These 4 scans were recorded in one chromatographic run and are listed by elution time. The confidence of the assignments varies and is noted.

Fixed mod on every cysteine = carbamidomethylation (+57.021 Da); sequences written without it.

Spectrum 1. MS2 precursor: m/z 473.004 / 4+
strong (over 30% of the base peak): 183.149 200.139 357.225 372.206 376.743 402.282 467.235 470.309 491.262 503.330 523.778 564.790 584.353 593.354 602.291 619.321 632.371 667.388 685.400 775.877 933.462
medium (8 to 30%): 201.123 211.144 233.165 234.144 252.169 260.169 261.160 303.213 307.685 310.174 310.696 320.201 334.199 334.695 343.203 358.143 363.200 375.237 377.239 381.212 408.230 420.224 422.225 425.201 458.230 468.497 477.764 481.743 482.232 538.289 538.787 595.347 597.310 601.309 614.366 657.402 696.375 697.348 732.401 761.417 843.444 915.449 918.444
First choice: PIKPMQ[Deamidated]FLGDEETVRK (confidence 99%)
Matched intensity: 46%
Identified fragments: 303.21 (y_2 +RK), 402.28 (y_3 +V), 503.33 (y_4 +T), 252.17 (y_4++), 632.37 (y_5 +E), 761.42 (y_6 +E), 381.21 (y_6++), 933.46 (y_8 +GD), 467.24 (y_8++), 523.78 (y_9++ +L), 597.31 (y_10++ +F), 775.88 (y_13++ +PMQ[Deamidated]), 211.14 (b_2 +PI), 696.38 (b_6), 843.44 (b_7 +F), 422.23 (b_7++), 564.79 (b_10++ +LGD), 614.37 (y_5-H2O), 307.69 (y_5-H2O++), 372.21 (y_6-H2O++), 915.45 (y_8-H2O), 458.23 (y_8-H2O++), 183.15 (a_2), 468.50 (precursor-H2O++++), 201.12 (internal TV), 233.17 (internal FL-CO), 261.16 (internal FL), 357.23 (internal TVR), 358.14 (internal PMQ[Deamidated])

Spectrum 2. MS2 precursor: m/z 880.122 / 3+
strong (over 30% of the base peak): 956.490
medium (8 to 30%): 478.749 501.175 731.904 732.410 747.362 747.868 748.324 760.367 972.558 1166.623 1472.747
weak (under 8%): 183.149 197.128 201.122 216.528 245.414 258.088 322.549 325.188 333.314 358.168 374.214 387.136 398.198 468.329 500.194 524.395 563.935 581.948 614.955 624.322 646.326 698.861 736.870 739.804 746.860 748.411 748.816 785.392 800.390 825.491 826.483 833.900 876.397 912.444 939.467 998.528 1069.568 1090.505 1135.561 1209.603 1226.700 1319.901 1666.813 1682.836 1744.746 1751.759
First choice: RVLVTQQFPCQN[Deamidated]PLPVNSGQAQR (confidence 60%) / RVLVTQQFPCQ[Deamidated]NPLPVNSGQAQR (confidence 30%)
Identified fragments (best match): 374.21 (y_3 +AQR), 646.33 (y_6 +SGQ), 760.37 (y_7 +N), 956.49 (y_9 +PV), 478.75 (y_9++), 1069.57 (y_10 +L), 1166.62 (y_11 +P), 1666.81 (y_15), 833.90 (y_15++), 1135.56 (y_20++), 468.33 (b_4), 825.49 (b_7 +TQQ), 972.56 (b_8 +F), 1472.75 (b_12), 736.87 (b_12++), 785.39 (b_13++ +P), 939.47 (y_9-NH3), 197.13 (internal PV), 201.12 (internal VT), 258.09 (internal PC), 501.18 (internal PCQN[Deamidated])

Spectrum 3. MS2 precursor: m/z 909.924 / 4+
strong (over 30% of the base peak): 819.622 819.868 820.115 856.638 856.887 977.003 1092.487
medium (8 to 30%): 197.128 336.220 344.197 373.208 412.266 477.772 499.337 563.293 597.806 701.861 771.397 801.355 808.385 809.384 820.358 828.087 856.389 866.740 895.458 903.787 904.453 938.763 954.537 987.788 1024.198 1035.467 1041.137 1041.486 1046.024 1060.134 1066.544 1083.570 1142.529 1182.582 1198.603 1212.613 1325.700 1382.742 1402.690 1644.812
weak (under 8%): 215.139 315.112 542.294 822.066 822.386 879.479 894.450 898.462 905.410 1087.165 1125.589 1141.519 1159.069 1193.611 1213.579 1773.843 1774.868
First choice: ITFPGCFTNTCCSHPLSNPAELEESDALGVRR with an M+1 precursor (confidence 40%) / ITFPGCFTN[Deamidated]TCCSHPLSNPAELEESDALGVRR (confidence 20%)
Identified fragments (best match): 336.22 (y_6++), 771.40 (y_14++), 977.00 (y_18++), 866.74 (y_23+++), 215.14 (b_2 +IT), 197.13 (b_2-H2O), 344.20 (b_3-H2O), 905.41 (precursor-NH3++++)

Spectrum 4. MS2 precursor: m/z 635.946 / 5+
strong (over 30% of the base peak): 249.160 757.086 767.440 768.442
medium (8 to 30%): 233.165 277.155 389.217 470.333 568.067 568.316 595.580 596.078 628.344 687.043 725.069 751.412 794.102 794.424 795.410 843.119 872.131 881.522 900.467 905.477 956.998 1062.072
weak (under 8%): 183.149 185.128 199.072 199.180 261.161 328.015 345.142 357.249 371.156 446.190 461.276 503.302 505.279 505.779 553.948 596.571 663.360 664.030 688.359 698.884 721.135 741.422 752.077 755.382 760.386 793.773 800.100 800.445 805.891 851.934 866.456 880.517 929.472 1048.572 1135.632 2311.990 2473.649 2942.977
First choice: YLIATSEQPIAALHRDEWLRPEDLPIK with an M+1 precursor (confidence 85%) / YLIATSEQ[Deamidated]PIAALHRDEWLRPEDLPIK (confidence 5%)
Matched intensity: 35%
Identified fragments (best match): 357.25 (y_3 +PIK), 470.33 (y_4 +L), 663.36 (y_16+++), 687.04 (y_17+++ +A), 757.09 (y_19+++ +PI), 905.48 (y_23+++), 277.16 (b_2 +YL), 461.28 (b_4 +IA), 794.42 (y_7-NH3), 760.39 (b_7-H2O), 249.16 (a_2), 345.14 (internal SEQ), 446.19 (internal TSEQ)

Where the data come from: The sample was prepared from Homo sapiens. Conditions of this sample: run type: fraction series; material: cell lysate tryptic digest; method: 2D SCX-RP UHPLC-MS/MS, long gradients; fraction: SCX 100 mM salt step. The proteins underwent trypsin digestion. Tandem mass spectra were obtained by HCD.